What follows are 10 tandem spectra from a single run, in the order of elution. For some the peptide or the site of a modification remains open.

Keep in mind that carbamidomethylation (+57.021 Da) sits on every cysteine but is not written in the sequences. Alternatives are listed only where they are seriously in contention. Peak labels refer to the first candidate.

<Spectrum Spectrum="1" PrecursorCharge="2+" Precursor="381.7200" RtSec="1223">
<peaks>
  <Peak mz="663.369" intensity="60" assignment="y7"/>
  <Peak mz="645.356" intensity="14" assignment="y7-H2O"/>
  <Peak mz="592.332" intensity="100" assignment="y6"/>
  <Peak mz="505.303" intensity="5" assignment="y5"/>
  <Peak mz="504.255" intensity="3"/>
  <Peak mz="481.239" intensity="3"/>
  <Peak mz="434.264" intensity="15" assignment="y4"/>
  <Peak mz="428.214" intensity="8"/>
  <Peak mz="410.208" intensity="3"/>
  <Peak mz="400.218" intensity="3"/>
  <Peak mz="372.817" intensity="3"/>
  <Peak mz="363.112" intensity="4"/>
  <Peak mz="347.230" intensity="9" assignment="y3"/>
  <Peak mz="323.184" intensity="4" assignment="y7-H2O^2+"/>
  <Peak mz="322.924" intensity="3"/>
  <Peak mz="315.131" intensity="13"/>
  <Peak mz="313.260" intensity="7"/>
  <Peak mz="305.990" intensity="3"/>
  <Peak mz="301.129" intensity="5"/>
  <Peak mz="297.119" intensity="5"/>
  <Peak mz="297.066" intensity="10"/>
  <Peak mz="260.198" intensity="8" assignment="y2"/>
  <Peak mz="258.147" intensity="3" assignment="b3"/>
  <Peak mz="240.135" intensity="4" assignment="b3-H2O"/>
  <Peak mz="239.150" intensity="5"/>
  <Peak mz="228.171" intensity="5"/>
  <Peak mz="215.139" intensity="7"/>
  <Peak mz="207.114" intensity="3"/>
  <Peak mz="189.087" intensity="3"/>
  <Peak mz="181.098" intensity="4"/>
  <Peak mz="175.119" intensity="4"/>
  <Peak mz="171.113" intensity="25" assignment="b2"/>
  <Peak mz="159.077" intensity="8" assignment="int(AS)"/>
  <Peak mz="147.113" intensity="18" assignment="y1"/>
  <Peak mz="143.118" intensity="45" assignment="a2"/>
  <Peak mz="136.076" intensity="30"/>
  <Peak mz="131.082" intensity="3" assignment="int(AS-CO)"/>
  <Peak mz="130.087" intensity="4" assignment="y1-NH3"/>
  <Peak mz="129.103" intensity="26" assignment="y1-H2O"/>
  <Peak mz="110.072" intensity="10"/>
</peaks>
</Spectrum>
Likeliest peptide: VASASSIK
Confidence: fairly high, 90%
Close rivals: none found
Source protein: Smoothelin-like protein 2 (SMTNL2, Q2TAL5); Location: 347-354; Precursor neutral mass: 761.425 Da

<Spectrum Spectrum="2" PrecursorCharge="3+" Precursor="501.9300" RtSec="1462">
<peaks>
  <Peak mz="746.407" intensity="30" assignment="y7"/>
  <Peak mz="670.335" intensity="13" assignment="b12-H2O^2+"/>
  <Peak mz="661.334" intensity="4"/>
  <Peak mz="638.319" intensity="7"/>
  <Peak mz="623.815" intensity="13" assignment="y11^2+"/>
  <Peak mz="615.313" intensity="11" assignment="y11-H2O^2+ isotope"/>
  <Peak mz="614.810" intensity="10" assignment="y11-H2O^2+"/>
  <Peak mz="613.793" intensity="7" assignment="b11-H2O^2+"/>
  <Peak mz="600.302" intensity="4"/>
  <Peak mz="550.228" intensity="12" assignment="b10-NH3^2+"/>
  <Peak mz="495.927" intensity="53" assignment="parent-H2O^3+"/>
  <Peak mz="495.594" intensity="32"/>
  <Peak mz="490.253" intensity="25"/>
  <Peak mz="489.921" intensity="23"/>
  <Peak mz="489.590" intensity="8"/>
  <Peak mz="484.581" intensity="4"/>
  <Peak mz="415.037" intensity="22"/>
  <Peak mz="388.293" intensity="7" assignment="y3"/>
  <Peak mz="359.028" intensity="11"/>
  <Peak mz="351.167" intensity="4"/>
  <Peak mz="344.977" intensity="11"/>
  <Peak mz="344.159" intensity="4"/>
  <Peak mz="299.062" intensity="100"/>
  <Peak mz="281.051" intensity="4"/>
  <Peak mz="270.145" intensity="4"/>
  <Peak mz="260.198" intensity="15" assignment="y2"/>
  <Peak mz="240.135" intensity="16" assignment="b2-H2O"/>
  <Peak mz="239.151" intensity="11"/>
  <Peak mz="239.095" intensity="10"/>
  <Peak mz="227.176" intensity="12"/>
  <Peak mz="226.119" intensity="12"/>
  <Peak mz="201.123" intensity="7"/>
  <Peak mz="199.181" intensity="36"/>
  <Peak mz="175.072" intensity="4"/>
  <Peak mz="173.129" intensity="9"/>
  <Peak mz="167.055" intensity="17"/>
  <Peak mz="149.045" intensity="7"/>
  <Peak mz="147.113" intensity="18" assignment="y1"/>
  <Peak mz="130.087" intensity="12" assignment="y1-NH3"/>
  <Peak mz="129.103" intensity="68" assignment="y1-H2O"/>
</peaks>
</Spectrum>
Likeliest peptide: Q[Deamidated]KEENKGGEDKLK
Confidence: very low, 35%
Close rivals: QKEEN[Deamidated]KGGEDKLK (very low, 35%); QKEENKGGEDKLK at M+1 (very low, 15%)
Source protein: 14-3-3 protein epsilon (YWHAE, P62258); Location: 68-80; Precursor neutral mass: 1502.768 Da

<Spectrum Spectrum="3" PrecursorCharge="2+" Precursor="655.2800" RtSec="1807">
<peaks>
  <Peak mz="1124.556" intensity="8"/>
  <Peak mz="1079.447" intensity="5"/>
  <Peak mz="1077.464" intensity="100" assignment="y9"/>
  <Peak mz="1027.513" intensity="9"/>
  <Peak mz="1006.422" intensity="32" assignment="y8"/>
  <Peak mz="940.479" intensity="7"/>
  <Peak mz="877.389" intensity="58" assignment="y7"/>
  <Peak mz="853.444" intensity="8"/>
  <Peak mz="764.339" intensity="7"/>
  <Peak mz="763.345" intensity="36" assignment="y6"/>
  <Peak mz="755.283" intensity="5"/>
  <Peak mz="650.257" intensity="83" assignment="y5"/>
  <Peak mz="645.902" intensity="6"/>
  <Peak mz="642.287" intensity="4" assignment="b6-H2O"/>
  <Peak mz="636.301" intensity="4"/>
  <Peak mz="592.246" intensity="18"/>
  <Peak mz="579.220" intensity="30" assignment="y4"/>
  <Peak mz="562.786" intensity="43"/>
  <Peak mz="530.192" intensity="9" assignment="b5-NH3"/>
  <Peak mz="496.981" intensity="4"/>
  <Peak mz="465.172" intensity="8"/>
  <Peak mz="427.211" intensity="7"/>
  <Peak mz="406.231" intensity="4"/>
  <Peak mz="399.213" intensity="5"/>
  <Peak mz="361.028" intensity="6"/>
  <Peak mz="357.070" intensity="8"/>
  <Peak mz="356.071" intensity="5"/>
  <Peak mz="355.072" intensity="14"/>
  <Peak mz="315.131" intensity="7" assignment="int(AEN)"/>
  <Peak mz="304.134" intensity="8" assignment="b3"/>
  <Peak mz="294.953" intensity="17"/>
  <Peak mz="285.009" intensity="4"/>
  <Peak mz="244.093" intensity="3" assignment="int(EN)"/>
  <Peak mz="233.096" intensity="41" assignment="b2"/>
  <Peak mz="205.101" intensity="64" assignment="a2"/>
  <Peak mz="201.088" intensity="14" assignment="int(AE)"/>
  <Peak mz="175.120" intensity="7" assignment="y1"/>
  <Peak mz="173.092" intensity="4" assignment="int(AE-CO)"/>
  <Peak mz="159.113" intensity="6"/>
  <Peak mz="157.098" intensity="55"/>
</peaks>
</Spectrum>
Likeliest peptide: TMAENLAN[Deamidated]CER
Confidence: high, 99%
Close rivals: none found
Source protein: Smoothelin-like protein 2 (SMTNL2, Q2TAL5); Location: 417-427; Precursor neutral mass: 1308.545 Da

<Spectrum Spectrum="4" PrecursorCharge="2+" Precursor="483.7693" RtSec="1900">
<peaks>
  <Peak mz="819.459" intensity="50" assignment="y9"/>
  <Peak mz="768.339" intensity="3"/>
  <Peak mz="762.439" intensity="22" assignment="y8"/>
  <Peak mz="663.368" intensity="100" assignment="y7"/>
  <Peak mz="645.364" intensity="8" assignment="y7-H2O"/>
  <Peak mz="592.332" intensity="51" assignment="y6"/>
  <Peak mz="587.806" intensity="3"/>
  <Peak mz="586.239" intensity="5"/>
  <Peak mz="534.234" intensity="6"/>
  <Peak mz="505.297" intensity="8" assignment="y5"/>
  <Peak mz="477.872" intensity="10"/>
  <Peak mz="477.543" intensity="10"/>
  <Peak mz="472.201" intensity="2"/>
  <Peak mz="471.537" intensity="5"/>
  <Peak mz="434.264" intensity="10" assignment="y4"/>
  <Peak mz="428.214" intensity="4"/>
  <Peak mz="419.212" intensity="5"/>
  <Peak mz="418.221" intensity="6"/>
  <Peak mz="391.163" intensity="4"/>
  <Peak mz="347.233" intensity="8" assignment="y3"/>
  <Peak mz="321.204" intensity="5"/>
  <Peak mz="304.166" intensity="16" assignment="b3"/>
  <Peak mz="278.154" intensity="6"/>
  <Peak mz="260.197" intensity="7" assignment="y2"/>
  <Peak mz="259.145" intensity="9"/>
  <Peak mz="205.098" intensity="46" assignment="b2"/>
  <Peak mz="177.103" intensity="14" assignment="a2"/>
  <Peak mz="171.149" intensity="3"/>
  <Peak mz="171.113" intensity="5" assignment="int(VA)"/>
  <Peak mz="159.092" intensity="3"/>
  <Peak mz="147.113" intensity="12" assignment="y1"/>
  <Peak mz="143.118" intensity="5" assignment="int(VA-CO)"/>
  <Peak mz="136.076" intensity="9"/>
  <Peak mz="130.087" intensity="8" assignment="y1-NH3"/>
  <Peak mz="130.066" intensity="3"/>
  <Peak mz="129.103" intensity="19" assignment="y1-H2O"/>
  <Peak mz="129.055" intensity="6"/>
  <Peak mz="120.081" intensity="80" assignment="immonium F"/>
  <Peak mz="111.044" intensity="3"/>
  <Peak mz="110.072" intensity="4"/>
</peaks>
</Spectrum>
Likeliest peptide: FGVASASSIK
Confidence: high, 99%
Close rivals: none found
Source protein: Smoothelin-like protein 2 (SMTNL2, Q2TAL5); Location: 345-354; Precursor neutral mass: 965.524 Da

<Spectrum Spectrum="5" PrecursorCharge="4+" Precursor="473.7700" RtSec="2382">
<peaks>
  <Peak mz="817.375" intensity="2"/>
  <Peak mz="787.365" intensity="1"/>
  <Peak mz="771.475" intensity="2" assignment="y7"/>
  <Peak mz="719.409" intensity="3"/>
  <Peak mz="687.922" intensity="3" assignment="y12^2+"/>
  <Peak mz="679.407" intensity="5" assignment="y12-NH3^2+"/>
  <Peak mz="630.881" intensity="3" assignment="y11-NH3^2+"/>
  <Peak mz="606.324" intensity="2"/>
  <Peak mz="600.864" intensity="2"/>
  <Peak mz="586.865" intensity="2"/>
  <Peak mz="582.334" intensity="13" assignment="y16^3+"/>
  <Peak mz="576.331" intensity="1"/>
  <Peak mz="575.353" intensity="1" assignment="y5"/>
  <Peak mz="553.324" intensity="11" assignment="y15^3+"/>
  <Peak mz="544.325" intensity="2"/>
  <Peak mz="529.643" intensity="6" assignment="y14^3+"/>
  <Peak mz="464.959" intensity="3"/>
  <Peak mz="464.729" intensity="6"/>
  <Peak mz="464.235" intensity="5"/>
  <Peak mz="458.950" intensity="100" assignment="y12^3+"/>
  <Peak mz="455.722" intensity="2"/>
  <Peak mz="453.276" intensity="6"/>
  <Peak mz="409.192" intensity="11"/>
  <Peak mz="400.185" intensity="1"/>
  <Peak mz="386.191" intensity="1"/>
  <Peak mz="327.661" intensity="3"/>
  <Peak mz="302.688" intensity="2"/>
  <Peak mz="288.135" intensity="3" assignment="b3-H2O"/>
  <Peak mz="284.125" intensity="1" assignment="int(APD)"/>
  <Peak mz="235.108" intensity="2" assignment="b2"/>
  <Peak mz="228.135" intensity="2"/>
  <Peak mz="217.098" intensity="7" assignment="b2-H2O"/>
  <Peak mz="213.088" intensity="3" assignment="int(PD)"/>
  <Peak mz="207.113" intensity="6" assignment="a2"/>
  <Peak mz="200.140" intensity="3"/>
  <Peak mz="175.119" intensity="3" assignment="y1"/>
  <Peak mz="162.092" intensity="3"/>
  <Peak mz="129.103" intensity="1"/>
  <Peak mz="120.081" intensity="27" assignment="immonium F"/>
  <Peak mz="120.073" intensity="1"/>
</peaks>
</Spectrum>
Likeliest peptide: FSAPDPPRPRPVSLSLR
Confidence: fairly high, 90%
Close rivals: none found
Source protein: Smoothelin-like protein 2 (SMTNL2, Q2TAL5); Location: 175-191; Precursor neutral mass: 1891.051 Da

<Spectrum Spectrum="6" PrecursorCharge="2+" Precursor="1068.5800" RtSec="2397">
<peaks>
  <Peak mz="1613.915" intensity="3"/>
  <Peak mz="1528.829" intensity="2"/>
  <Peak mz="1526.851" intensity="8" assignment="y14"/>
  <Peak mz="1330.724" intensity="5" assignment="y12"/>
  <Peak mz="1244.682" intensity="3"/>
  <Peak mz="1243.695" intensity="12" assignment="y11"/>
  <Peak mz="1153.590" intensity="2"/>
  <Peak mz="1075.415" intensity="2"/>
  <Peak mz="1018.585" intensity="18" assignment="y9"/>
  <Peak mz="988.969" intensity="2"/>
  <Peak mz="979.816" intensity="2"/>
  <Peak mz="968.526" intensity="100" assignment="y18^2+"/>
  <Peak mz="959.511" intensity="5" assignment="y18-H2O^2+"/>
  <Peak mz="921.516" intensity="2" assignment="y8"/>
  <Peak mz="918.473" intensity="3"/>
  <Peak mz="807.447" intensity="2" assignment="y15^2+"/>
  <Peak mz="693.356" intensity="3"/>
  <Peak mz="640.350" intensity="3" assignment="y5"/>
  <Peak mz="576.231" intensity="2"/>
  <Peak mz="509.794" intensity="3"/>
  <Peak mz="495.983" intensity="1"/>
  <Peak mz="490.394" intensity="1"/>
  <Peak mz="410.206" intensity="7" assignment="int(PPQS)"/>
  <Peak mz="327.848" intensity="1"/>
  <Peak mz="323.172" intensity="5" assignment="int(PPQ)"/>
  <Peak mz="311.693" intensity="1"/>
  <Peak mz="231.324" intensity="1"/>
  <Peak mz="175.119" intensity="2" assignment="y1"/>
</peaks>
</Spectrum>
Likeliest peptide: VTPPQSPVSPQPPAITQVHR
Confidence: fairly high, 90%
Close rivals: none found
Source protein: Smoothelin-like protein 2 (SMTNL2, Q2TAL5); Location: 273-292; Precursor neutral mass: 2135.145 Da

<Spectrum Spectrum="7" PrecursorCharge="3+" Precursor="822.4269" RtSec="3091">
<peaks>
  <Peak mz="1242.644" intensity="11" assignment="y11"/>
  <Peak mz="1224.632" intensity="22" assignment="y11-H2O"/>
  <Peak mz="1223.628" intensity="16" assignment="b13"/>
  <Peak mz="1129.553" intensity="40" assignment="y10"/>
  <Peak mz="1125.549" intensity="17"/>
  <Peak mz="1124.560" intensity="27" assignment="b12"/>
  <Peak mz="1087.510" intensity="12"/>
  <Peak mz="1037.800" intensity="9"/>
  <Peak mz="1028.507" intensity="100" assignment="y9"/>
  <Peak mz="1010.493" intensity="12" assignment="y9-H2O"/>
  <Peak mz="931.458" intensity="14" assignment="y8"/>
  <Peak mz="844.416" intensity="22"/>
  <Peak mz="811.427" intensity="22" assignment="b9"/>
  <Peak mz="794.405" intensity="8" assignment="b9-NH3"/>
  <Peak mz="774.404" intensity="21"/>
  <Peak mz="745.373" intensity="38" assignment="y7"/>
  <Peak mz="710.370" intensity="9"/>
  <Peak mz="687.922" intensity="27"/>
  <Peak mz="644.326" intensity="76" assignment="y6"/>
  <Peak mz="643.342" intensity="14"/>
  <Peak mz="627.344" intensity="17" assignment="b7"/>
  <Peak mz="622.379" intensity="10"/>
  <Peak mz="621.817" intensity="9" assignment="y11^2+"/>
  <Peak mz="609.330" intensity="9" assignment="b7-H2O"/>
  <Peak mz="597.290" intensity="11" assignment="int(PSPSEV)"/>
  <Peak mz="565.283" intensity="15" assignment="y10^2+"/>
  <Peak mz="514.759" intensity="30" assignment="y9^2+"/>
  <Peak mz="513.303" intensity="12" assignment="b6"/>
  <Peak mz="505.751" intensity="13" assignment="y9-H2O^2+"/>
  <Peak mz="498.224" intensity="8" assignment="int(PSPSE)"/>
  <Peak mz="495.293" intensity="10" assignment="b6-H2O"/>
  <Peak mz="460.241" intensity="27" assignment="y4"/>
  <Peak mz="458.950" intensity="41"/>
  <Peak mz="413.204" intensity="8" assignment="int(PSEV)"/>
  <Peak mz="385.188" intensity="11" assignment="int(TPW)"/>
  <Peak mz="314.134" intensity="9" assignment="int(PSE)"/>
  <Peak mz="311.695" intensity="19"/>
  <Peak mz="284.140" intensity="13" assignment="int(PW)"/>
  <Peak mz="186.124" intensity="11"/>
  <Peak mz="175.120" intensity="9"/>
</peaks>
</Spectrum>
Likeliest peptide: ATLGGLNPSPSEVITPWTPSPSEK
Confidence: fairly high, 90%
Close rivals: none found
Source protein: Smoothelin-like protein 2 (SMTNL2, Q2TAL5); Location: 222-245; Precursor neutral mass: 2464.259 Da

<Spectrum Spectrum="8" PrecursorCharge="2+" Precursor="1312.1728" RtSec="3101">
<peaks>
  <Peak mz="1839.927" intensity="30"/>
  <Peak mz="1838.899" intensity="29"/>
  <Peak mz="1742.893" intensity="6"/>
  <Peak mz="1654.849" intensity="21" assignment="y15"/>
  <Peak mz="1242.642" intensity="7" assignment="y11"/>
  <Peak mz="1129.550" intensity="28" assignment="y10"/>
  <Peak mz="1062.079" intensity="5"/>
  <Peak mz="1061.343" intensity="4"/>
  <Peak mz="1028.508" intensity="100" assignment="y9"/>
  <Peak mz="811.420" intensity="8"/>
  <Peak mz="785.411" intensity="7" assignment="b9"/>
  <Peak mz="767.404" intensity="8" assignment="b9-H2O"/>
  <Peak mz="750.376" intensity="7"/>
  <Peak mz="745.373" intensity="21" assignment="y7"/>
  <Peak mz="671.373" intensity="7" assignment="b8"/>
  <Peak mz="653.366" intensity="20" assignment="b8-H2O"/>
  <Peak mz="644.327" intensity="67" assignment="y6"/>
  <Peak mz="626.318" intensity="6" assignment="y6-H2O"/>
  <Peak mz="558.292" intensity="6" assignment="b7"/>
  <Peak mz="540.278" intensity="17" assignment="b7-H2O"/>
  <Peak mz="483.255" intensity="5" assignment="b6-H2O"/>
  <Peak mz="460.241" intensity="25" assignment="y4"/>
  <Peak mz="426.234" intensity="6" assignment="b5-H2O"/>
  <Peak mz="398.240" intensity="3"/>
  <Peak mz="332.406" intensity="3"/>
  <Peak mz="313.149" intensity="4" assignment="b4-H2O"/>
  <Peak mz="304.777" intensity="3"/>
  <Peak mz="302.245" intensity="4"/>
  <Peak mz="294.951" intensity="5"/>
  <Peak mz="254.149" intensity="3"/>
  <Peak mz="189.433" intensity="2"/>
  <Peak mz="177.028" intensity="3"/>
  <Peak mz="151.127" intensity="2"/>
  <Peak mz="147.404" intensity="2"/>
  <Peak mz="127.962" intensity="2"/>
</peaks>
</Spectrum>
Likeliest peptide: SAATLGGLNPSPSEVITPWTPSPSEK
Confidence: fairly high, 90%
Close rivals: none found
Source protein: Smoothelin-like protein 2 (SMTNL2, Q2TAL5); Location: 220-245; Precursor neutral mass: 2622.331 Da

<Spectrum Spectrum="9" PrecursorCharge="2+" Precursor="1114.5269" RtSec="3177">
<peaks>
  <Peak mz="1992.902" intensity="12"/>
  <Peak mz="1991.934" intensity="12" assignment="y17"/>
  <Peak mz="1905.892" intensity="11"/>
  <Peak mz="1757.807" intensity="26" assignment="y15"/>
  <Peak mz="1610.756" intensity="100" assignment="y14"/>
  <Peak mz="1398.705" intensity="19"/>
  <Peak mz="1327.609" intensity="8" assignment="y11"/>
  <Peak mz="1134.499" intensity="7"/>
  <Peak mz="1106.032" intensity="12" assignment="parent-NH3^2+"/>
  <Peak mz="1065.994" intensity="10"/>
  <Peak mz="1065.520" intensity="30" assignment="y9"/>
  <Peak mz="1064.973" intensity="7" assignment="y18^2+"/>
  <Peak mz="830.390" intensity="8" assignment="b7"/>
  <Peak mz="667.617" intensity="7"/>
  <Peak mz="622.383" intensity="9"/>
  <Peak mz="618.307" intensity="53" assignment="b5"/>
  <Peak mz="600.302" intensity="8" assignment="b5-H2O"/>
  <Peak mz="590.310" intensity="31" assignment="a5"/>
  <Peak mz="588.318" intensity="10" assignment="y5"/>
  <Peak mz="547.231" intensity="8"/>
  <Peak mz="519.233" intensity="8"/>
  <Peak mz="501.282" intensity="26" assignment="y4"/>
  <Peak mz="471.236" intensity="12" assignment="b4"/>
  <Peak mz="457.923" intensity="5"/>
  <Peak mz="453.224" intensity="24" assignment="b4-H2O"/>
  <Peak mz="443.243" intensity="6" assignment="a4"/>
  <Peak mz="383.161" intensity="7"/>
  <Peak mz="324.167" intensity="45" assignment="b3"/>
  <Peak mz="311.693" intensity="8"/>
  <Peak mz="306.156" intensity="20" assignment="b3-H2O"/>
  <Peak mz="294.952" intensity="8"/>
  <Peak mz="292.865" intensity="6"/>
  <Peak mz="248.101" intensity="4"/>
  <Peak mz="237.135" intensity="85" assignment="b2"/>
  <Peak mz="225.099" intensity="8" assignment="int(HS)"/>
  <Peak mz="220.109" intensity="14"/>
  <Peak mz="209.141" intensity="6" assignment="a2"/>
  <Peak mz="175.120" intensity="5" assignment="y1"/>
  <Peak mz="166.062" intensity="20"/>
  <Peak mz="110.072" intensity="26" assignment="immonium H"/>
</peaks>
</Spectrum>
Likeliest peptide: VHSFFPDAFDYNSLSPTQR
Confidence: high, 99%
Close rivals: none found
Source protein: Smoothelin-like protein 2 (SMTNL2, Q2TAL5); Location: 390-408; Precursor neutral mass: 2227.039 Da

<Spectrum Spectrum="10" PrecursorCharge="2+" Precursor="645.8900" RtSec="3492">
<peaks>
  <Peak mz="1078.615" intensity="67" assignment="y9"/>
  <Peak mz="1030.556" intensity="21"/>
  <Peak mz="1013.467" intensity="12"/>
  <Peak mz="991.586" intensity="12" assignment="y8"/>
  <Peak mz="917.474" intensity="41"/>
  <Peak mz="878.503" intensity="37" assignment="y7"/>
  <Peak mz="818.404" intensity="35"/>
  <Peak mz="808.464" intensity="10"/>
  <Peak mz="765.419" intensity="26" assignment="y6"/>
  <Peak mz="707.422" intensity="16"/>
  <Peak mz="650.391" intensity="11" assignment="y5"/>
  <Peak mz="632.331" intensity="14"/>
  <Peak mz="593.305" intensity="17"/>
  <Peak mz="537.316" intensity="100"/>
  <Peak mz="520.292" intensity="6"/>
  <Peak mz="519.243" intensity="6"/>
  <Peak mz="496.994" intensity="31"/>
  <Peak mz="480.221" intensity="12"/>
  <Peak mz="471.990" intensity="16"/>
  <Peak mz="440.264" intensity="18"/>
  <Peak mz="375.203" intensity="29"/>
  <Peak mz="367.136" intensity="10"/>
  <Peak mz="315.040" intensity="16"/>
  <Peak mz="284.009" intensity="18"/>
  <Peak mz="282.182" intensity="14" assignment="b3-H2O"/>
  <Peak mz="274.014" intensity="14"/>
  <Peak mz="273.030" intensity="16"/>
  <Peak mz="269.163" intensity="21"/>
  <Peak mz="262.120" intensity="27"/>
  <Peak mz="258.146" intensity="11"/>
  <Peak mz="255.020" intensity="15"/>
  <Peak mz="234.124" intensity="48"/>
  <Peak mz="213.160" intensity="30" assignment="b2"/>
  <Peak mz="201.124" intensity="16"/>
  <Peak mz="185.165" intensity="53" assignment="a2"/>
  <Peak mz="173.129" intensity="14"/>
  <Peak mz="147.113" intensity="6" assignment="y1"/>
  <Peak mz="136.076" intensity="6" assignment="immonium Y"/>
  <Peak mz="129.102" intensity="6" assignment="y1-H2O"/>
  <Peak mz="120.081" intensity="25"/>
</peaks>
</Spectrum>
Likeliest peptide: VLSLLDNYLIK
Confidence: high, 99%
Close rivals: none found
Source protein: 14-3-3 protein gamma (YWHAG, P61981); Location: 100-110; Precursor neutral mass: 1289.765 Da

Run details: The sample material stems from Homo sapiens. The spectra were recorded with HCD fragmentation.